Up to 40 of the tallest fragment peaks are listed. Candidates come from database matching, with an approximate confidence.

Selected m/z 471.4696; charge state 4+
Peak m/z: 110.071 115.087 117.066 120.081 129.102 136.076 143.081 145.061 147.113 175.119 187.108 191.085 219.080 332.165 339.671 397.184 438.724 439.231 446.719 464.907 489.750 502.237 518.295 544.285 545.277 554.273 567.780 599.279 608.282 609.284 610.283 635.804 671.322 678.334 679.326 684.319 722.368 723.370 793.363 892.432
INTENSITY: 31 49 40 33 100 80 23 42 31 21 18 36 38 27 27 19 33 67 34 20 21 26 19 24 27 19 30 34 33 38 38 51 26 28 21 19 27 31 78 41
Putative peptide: SGAYHC[Carbamidomethyl]TTIVDC[Carbamidomethyl]NTRK [99%]
PTMs: carbamidomethylation on C6 and carbamidomethylation on C12
Precursor error: +1.7 ppm
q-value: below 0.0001
Neutral mass: 1881.849 Da
Order not fixed by the main ion series: A3-Y4, C6-I9, C12-R15
Fragment assignments:
110.07,immonium H
117.07,a2
129.10,y1-H2O
136.08,immonium Y
145.06,b2
147.11,y1
339.67,y5(2+)
397.18,y6(2+)
446.72,y7(2+)
502.24,y12(3+)
545.28,y9-NH3(2+)
599.28,y15(3+)
678.33,y5
684.32,y11(2+)
793.36,y6
892.43,y7

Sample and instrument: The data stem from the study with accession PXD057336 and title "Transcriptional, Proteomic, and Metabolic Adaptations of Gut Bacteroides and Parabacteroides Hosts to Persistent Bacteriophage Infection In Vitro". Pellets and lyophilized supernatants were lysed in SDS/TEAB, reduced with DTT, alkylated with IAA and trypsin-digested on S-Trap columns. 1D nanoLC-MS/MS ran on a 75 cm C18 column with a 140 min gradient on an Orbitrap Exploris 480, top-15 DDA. For digestion, trypsin was used. Spectra were acquired by HCD fragmentation; the instrument was Orbitrap Exploris 480.